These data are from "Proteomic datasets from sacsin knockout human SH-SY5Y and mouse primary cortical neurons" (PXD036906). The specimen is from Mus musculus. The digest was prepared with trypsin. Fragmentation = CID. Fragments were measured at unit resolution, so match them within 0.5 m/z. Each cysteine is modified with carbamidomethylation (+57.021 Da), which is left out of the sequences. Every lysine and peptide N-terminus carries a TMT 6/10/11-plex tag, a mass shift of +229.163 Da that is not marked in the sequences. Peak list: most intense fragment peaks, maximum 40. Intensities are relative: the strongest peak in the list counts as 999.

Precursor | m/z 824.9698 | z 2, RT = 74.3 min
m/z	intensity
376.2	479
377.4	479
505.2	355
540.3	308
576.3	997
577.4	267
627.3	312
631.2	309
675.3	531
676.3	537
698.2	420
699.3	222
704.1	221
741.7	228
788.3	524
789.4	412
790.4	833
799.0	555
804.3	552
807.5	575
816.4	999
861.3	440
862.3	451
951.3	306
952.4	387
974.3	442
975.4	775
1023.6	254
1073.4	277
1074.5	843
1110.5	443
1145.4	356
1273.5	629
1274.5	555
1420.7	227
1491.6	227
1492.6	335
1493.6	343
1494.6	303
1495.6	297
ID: FYSAYLVAEK, secure
Chemical formula: C74[13C]8H123N13[15N]2O20 | Calculated monoisotopic mass: 1647.9278 Da | Mass error: -1.7 ppm | Bonds covered: 8 of 9 | Observed mass: 1647.925 Da | Termini: one end was not made by the enzyme | Order taken from the database: F1-Y2
Ion assignments: 376.2 (y_1); 505.2 (y_2); 540.3 (b_2); 576.3 (y_3); 577.4 (y_3 iso1); 627.3 (b_3); 675.3 (y_4); 698.2 (b_4); 699.3 (b_4 iso1); 788.3 (y_5); 861.3 (b_5); 951.3 (y_6); 974.3 (b_6); 1073.4 (b_7); 1273.5 (b_9); 1274.5 (b_9 iso1)